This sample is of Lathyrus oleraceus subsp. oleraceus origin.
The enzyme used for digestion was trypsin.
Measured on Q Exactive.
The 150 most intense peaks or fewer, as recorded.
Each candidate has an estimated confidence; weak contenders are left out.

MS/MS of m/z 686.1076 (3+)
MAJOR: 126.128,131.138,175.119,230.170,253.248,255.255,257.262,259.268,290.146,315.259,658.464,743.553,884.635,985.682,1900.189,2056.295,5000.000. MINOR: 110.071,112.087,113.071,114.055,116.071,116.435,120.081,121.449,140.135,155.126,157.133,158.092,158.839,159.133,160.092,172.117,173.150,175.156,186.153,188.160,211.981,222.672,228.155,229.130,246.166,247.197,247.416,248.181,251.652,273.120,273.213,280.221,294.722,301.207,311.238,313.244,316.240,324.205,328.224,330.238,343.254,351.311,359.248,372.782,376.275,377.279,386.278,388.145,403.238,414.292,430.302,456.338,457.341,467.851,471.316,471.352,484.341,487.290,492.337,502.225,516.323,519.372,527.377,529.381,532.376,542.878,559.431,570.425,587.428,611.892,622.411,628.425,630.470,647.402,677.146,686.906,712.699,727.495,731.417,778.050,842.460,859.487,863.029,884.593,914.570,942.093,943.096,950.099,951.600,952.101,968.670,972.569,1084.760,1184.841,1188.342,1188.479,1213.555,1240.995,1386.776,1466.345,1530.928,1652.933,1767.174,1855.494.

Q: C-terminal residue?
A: That is arginine (R).

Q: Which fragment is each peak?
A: 175.119 is y1; 290.146 is y2; 502.225 is y4; 859.487 is y5; 972.569 is y6; 587.428 is b1; 658.464 is b2; 386.278 is b3++; 884.635 is b4; 985.682 is b5; 1084.760 is b6; 542.878 is b6++; 778.050 is b8++; 1767.174 is b10; 158.092 is y1-NH3; 273.120 is y2-NH3; 388.145 is y3-NH3; 842.460 is y5-NH3; 484.341 is b5-H2O++; 559.431 is a1; 630.470 is a2; 743.553 is a3; 328.224 is int(ILT); 112.087 is immonium R-NH3; 230.170 is whole tag; 126.128 is reporter; 131.138 is reporter

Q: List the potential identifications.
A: (tmt)-K(tmt)AILTVLK(tmt)PDDR 99%

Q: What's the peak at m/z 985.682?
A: For m/z 985.682, the assignment is b5: the first 5 residues (KAILT), charge 1+.

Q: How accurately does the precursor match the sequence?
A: m/z calculated: 686.1081. Resulting error: -0.7 ppm.